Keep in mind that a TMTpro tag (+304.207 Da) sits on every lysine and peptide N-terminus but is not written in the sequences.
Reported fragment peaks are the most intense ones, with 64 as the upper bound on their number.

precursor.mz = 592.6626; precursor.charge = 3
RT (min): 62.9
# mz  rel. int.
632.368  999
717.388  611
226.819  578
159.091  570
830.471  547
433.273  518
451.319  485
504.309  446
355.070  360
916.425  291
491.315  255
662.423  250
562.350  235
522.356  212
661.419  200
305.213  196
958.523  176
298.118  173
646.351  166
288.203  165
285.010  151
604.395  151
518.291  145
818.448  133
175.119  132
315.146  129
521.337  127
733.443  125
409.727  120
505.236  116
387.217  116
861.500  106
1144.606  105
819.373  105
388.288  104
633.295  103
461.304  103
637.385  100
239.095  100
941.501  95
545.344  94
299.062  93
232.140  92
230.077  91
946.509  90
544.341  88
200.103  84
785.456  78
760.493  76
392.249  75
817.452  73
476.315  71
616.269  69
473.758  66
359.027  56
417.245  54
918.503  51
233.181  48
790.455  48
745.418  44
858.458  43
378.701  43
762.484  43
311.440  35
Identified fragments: {"y1": 175.119, "y2": 288.203, "y3": 417.245, "y4": 518.291, "y5": 646.351, "y6": 717.388, "y7": 830.471, "y8": 958.523, "y9": 1144.606, "b1": 433.273, "b2": 504.309, "b3": 632.368, "b4": 818.448, "b5": 946.509, "y8-NH3": 941.501, "a2": 476.315, "a4": 790.455, "int. AQ": 200.103, "int. QW": 315.146, "W immonium": 159.091, "intact tag": 305.213}
Top hit: QAQWQLAQTEIR (very strong)
Modified residues: only the fixed ones
Formula: C72[13C]7H127N21[15N]2O23
Mass error: +0.5 ppm
Measured neutral mass: 1774.966 Da
Order not fixed by the main ion series: none

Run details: Cleavage enzyme: trypsin. Spectra were acquired on Orbitrap Fusion Lumos.